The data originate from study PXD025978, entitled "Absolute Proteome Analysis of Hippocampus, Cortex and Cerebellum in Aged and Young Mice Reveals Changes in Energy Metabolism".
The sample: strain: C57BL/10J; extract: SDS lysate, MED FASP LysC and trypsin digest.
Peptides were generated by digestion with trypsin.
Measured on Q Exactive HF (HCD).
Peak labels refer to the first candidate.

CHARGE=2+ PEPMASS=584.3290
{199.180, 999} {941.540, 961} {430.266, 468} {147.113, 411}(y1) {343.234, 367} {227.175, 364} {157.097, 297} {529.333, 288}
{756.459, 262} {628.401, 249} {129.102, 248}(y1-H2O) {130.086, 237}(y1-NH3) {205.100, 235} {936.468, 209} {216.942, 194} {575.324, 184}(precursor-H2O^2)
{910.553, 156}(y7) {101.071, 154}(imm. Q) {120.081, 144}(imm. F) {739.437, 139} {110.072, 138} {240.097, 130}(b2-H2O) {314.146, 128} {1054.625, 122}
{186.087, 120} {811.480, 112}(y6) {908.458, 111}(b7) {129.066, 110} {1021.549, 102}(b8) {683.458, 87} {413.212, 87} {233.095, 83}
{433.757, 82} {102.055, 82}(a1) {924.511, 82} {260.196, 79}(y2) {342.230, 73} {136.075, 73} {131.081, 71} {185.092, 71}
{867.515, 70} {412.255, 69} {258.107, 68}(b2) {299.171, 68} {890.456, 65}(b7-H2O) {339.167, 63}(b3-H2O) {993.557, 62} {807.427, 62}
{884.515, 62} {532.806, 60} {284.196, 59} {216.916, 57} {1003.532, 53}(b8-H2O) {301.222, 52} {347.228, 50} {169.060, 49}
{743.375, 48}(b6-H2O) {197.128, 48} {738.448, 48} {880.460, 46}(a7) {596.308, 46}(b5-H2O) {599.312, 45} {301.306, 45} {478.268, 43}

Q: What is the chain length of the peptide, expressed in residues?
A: The peptide is 9 residues long.

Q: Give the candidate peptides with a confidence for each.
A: EQVTRFFLK
Estimated confidence: 99%
Looks chimeric with: LLGQQVVSPVK [z=2] - b2 227.175, b3 284.196, y3 343.234, b4 412.255, y4 430.266, y5 529.333, y6 628.401, b7 738.448, y7 756.459, y8 884.515, y9 941.540, y10 1054.625